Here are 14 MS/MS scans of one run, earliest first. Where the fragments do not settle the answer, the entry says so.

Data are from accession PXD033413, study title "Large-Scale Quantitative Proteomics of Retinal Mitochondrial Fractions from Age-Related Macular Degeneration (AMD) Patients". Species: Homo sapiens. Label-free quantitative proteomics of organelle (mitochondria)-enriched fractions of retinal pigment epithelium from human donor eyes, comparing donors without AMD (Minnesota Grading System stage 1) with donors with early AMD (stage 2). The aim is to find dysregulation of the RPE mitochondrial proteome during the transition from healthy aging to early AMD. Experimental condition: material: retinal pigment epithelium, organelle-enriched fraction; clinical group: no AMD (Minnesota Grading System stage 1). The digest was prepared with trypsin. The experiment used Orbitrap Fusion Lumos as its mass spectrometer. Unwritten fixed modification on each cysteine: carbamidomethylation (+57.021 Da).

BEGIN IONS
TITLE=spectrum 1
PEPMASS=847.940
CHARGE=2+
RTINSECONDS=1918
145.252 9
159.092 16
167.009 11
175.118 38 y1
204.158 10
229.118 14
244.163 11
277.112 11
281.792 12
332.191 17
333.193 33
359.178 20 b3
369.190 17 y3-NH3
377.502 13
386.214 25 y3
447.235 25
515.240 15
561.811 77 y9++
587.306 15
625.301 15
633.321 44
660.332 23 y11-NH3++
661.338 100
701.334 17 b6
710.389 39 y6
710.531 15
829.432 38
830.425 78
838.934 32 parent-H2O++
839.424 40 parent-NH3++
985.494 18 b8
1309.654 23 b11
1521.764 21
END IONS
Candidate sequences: {"VVCVDQQRPNIPNR": "90%"}
Modifications: only the fixed ones
Matched intensity: 41%
Precursor neutral mass: 1693.865 Da

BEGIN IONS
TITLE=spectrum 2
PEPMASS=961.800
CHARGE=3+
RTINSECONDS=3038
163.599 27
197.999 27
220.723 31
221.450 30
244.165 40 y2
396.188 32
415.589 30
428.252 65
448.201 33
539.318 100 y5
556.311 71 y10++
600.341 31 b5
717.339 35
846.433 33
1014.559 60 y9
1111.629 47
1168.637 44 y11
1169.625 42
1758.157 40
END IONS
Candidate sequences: {"KEQTLQGAEEDEDLEGPPSYKPPTPK": "60%", "something else": "40%"}
Precursor neutral mass: 2882.378 Da

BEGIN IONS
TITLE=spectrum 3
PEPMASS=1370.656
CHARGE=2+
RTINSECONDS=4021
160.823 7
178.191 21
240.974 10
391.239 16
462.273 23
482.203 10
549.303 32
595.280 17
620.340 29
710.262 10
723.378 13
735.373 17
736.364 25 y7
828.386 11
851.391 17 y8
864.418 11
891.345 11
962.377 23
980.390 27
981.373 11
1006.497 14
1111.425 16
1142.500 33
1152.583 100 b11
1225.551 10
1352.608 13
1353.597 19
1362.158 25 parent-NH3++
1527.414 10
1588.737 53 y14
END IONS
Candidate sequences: {"RIPVSQPGMADPHQLFDDTSSAQSR": "60%", "something else": "40%"}
Precursor neutral mass: 2739.297 Da

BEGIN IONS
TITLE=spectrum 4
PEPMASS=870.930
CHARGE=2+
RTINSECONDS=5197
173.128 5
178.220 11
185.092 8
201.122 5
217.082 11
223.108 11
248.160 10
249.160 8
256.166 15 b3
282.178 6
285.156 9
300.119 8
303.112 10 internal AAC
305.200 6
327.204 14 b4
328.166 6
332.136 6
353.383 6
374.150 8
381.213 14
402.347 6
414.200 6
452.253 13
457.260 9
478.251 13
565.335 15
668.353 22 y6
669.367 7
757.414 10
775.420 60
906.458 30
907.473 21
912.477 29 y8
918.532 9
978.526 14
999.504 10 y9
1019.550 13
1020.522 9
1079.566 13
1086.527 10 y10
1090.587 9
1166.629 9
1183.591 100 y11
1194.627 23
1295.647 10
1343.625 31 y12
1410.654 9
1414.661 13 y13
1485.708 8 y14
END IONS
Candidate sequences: {"AALAACPSSPFPPAMPR": "99%"}
Modifications: only the fixed ones
Matched intensity: 37%
Precursor neutral mass: 1739.845 Da

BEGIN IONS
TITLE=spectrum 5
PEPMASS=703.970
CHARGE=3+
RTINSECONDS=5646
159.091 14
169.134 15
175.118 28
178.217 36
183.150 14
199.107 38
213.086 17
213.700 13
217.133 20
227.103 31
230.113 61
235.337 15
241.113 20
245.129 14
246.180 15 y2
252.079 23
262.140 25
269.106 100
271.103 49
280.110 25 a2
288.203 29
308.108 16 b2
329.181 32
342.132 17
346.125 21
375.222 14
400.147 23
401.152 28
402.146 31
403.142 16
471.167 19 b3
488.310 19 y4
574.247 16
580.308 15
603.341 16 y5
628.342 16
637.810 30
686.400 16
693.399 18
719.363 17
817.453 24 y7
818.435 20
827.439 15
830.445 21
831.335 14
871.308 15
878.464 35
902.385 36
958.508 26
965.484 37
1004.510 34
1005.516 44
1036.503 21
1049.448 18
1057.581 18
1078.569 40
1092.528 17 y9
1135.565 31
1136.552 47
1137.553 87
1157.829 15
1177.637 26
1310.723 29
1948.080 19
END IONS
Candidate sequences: {"CFYTTDTECDLTDEIVK": "90%"}
Modifications: only the fixed ones
Matched intensity: 9%
Precursor neutral mass: 2108.888 Da

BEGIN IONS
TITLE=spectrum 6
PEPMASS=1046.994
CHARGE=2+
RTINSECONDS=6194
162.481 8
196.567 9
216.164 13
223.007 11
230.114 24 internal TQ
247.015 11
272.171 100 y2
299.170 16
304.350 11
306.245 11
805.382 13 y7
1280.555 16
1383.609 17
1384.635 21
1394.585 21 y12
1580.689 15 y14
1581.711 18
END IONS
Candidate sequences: {"AVTQISVDLMDDYPASDPR": "60%", "something else": "40%"}
Precursor neutral mass: 2091.973 Da

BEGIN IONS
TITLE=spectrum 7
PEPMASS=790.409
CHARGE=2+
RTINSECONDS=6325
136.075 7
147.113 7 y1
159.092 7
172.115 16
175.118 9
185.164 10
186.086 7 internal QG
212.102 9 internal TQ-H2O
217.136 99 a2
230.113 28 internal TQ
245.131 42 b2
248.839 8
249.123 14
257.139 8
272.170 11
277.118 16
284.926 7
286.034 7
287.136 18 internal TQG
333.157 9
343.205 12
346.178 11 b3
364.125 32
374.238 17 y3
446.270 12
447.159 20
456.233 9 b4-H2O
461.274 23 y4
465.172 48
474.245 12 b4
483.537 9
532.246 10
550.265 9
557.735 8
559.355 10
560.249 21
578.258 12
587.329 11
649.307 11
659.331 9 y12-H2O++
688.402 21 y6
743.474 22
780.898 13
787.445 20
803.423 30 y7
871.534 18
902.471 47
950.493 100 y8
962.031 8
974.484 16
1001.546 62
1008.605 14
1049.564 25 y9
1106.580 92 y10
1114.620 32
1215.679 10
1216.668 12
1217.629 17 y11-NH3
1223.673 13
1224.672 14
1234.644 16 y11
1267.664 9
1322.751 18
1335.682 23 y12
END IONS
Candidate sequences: {"MLTQGVFDNLSNLK": "99%"}
Modifications: none
Matched intensity: 47%
Precursor neutral mass: 1578.803 Da

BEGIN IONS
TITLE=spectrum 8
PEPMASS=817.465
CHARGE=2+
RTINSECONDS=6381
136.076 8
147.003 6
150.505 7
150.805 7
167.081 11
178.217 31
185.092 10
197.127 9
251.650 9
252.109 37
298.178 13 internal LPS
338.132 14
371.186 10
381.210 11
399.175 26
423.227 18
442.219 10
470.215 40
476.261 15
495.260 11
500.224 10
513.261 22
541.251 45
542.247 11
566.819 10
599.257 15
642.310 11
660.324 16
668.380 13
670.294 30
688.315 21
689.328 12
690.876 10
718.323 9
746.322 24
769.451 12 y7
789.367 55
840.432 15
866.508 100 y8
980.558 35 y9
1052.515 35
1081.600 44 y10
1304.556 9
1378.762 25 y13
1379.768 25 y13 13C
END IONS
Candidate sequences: {"AALPSLTNPPSLSPIR": "90%"}
Modifications: none
Matched intensity: 28%
Precursor neutral mass: 1632.915 Da

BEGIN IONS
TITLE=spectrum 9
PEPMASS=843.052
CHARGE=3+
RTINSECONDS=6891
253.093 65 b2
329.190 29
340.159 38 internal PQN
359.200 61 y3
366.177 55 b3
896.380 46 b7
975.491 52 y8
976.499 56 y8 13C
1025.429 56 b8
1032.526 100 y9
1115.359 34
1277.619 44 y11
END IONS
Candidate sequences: {"DHIWSQEEPQNMGPWSFVSPR": "90%"}
Modifications: none
Matched intensity: 90%
Precursor neutral mass: 2526.134 Da

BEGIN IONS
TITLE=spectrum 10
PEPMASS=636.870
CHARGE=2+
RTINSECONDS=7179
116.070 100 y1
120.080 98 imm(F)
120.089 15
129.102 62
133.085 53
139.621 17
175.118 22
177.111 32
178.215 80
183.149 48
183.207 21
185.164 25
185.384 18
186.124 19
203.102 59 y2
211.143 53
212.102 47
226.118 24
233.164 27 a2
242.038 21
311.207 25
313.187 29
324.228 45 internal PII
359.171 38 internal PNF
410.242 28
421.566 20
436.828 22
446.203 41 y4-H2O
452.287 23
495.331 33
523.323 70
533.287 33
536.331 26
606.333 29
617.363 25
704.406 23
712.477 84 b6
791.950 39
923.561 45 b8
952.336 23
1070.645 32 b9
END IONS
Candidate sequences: {"FLKPIIPNFSP": "90%"}
Modifications: none
Matched intensity: 36%
Precursor neutral mass: 1271.725 Da

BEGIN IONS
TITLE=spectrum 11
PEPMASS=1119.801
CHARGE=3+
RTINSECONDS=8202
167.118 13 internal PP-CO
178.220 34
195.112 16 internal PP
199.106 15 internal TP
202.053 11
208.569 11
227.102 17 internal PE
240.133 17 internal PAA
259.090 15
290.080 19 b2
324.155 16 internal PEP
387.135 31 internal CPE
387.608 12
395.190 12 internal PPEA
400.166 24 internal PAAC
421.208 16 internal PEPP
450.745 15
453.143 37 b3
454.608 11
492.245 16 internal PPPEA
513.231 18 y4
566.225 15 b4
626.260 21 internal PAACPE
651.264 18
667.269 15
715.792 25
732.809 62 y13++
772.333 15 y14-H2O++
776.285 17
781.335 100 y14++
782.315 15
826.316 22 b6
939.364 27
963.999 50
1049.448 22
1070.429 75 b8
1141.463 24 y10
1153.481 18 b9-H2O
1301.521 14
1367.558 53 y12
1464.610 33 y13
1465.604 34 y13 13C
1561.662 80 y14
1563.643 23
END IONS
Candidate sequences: {"CEYLMELMTPAACPEPPPEAPTEDDHDEL": "90%"}
Modifications: only the fixed ones
Matched intensity: 71%
Precursor neutral mass: 3356.381 Da

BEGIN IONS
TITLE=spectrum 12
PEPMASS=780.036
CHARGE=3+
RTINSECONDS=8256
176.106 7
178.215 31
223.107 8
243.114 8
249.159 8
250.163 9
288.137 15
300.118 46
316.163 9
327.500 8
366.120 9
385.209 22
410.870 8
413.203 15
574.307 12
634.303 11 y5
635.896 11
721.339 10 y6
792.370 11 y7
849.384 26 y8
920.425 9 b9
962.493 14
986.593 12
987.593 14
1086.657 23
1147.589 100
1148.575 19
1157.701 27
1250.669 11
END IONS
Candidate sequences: {"GTQAALCAFPMVELGASMEQAR": "60%", "something else": "40%"}
Precursor neutral mass: 2337.086 Da

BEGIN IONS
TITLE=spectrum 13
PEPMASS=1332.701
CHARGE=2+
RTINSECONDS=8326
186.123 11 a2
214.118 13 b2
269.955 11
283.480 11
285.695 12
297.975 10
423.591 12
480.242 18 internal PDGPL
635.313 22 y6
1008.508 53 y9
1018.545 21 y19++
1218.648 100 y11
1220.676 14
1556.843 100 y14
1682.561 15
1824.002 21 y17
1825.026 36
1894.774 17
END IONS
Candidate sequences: {"NVSQLSPDGPLPQLPLPYINSSATR": "90%"}
Modifications: none
Matched intensity: 72%
Precursor neutral mass: 2663.387 Da

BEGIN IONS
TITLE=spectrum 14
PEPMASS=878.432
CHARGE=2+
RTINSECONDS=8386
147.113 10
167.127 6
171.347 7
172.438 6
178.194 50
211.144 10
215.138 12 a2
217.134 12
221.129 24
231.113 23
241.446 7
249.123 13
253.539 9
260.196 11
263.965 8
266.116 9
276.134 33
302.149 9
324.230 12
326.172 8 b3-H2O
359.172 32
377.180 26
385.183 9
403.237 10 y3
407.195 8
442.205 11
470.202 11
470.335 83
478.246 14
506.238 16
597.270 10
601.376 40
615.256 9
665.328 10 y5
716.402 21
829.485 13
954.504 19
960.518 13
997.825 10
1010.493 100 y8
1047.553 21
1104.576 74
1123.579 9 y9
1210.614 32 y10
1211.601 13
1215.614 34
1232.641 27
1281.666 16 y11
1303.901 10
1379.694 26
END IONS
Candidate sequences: {"ELTMASLPFTFDVER": "90%"}
Modifications: none
Matched intensity: 20%
Precursor neutral mass: 1754.849 Da